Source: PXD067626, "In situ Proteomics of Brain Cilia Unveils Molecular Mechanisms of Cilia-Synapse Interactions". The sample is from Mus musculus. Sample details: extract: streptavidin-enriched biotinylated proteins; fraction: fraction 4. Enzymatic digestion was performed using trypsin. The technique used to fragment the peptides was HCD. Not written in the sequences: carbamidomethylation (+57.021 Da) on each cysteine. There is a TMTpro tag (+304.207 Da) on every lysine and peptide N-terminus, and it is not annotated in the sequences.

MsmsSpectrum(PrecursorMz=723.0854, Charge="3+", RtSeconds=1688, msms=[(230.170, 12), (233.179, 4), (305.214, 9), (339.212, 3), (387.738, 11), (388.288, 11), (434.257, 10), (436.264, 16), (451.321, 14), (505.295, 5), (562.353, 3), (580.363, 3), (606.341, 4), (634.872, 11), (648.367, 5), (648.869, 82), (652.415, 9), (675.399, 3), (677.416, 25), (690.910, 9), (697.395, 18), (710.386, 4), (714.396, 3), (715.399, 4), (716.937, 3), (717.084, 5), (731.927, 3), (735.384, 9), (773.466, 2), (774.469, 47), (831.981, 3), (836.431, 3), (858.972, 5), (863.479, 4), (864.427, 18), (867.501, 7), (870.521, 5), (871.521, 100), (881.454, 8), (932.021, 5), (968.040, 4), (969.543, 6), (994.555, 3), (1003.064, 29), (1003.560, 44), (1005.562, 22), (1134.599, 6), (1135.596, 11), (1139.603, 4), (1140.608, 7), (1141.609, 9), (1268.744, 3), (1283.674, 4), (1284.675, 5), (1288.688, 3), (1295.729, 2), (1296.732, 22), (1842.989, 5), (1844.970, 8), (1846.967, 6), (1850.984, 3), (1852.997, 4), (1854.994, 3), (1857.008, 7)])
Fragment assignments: 305.214: tag ion | 339.212: y3^2 | 387.738: y4^2 | 434.257: b1 | 436.264: y5^2 | 451.321: y1 | 505.295: b2 | 562.353: y2-H2O | 580.363: y2 | 606.341: b3 | 648.869: b6^2 | 652.415: y6^2 | 677.416: y3 | 697.395: b7^2 | 716.937: y7^2 | 717.084: p-H2O^3 | 735.384: b4 | 774.469: y4 | 831.981: y9^2 | 836.431: a5 | 858.972: b10^2 | 864.427: b5 | 867.501: y10^2 | 871.521: y5 | 1296.732: b6
First choice: EATEEKPPPEK
P(correct): 99%
Formula: C78[13C]21H162N16[15N]6O30; Calculated monoisotopic mass: 2166.2354 Da; Precursor mass error: -0.5 ppm; Matched intensity: 60%; From protein: Testis-expressed protein 2 (Tex2, Q6ZPJ0)